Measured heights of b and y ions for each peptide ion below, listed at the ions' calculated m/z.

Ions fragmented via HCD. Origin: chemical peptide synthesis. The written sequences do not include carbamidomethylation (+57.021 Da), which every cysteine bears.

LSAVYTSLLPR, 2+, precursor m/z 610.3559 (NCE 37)
* 175.119 <70> [y1]
* 201.123 <130> [b2]
* 272.172 <270> [y2]
* 371.229 <30> [b4]
* 385.256 <90> [y3]
* 498.340 <80> [y4]
* 585.372 <280> [y5]
* 686.420 <509> [y6]
* 849.483 <999> [y7]
* 948.551 <240> [y8]
* 1019.588 <210> [y9]
* 1106.620 <160> [y10]

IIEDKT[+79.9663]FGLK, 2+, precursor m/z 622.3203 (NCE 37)
* 147.113 <589> [y1]
* 227.175 <639> [b2]
* 260.197 <270> [y2]
* 317.218 <330> [y3]
* 356.218 <50> [b3]
* 444.715 <50> [y7^2]
* 464.287 <999> [y4]
* 471.245 <70> [b4]
* 565.778 <110> [y9^2]
* 645.301 <50> [y5]
* 773.396 <340> [y6]
* 888.423 <200> [y7]
* 1017.465 <170> [y8]
* 1130.549 <50> [y9]

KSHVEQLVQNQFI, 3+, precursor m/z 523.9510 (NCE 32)
* 132.102 <999> [y1]
* 216.134 <40> [b2]
* 279.170 <649> [y2]
* 291.156 <40> [b5^2]
* 353.193 <70> [b3]
* 355.185 <220> [b6^2]
* 407.229 <10> [y3]
* 411.727 <919> [b7^2]
* 452.262 <180> [b4]
* 461.261 <839> [b8^2]
* 525.291 <679> [b9^2]
* 581.304 <80> [b5]
* 582.312 <400> [b10^2]
* 646.341 <360> [b11^2]
* 709.363 <140> [b6]
* 822.447 <270> [b7]
* 921.515 <310> [b8]
* 1049.574 <100> [b9]
* 1163.617 <30> [b10]

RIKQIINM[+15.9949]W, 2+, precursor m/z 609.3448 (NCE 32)
* 205.097 <350> [y1]
* 270.192 <130> [b2]
* 320.219 <130> [b5^2]
* 352.133 <558> [y2]
* 376.761 <78> [b6^2]
* 398.287 <195> [b3]
* 433.782 <130> [b7^2]
* 466.175 <285> [y3]
* 507.300 <260> [b8^2]
* 526.346 <324> [b4]
* 639.430 <636> [b5]
* 752.514 <999> [b6]
* 866.557 <908> [b7]
* 1013.592 <169> [b8]

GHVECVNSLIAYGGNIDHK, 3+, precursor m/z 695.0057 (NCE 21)
* 195.088 <333> [b2]
* 487.738 <333> [y9^2]
* 498.732 <333> [b9^2]
* 555.274 <666> [b10^2]
* 590.793 <333> [b11^2]
* 740.369 <999> [y7]
* 895.431 <666> [y16^2]
* 903.432 <666> [y8]
* 944.965 <666> [y17^2]
* 974.469 <666> [y9]
* 996.457 <666> [b9]

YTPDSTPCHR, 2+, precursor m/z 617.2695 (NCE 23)
* 265.118 <90> [b2]
* 485.214 <999> [y8^2]
* 535.738 <50> [y9^2]
* 569.261 <50> [y4]
* 670.309 <10> [y5]
* 757.341 <20> [y6]
* 872.368 <20> [y7]
* 969.421 <190> [y8]

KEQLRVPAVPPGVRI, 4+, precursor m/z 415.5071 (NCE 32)
* 258.145 <10> [b2]
* 271.176 <210> [y5^2]
* 319.703 <559> [y6^2]
* 328.198 <20> [b5^2]
* 377.732 <90> [b6^2]
* 387.271 <10> [y3]
* 426.259 <70> [b7^2]
* 444.293 <170> [y4]
* 461.777 <789> [b8^2]
* 511.311 <400> [b9^2]
* 541.346 <999> [y5]
* 637.409 <10> [y12^2]
* 638.398 <150> [y6]
* 655.389 <20> [b5]
* 754.457 <40> [b6]
* 922.547 <120> [b8]

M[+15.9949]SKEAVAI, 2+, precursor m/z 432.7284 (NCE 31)
* 132.102 <999> [y1]
* 203.139 <669> [y2]
* 235.075 <70> [b2]
* 282.128 <20> [b5^2]
* 331.663 <20> [b6^2]
* 363.170 <50> [b3]
* 492.212 <130> [b4]
* 563.249 <500> [b5]
* 630.382 <10> [y6]
* 662.318 <400> [b6]
* 733.355 <160> [b7]

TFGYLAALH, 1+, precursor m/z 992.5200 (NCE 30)
* 156.077 <999> [y1]
* 249.123 <140> [b2]
* 269.161 <539> [y2]
* 306.145 <290> [b3]
* 340.198 <569> [y3]
* 411.235 <460> [y4]
* 469.208 <260> [b4]
* 524.319 <250> [y5]
* 582.292 <130> [b5]
* 653.329 <270> [b6]
* 687.382 <50> [y6]
* 724.366 <390> [b7]
* 744.404 <130> [y7]
* 837.451 <140> [b8]

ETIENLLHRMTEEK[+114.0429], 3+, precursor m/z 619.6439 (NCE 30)
* 231.098 <250> [b2]
* 261.156 <330> [y1]
* 390.198 <90> [y2]
* 522.748 <170> [y7^2]
* 579.290 <150> [y8^2]
* 619.322 <859> [b10^2]
* 635.832 <310> [y9^2]
* 669.845 <60> [b11^2]
* 692.854 <300> [y10^2]
* 700.351 <480> [b6]
* 734.367 <210> [b12^2]
* 757.375 <729> [y11^2]
* 798.888 <959> [b13^2]
* 813.917 <999> [y12^2]
* 864.441 <300> [y13^2]
* 907.430 <70> [y6]
* 1044.489 <130> [y7]

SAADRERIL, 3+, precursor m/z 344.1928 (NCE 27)
* 132.102 <20> [y1]
* 159.076 <70> [b2]
* 343.719 <100> [y5^2]
* 401.233 <50> [y6^2]
* 401.287 <10> [y3]
* 436.751 <999> [y7^2]
* 472.270 <669> [y8^2]
* 530.330 <20> [y4]

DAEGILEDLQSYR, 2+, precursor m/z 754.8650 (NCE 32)
* 175.119 <90> [y1]
* 187.071 <599> [b2]
* 316.114 <180> [b3]
* 338.182 <60> [y2]
* 373.135 <619> [b4]
* 425.214 <180> [y3]
* 486.219 <170> [b5]
* 553.273 <140> [y4]
* 599.304 <70> [b6]
* 666.357 <330> [y5]
* 781.384 <330> [y6]
* 910.427 <539> [y7]
* 1023.511 <999> [y8]
* 1136.595 <80> [y9]
* 1193.616 <250> [y10]
* 1322.659 <30> [y11]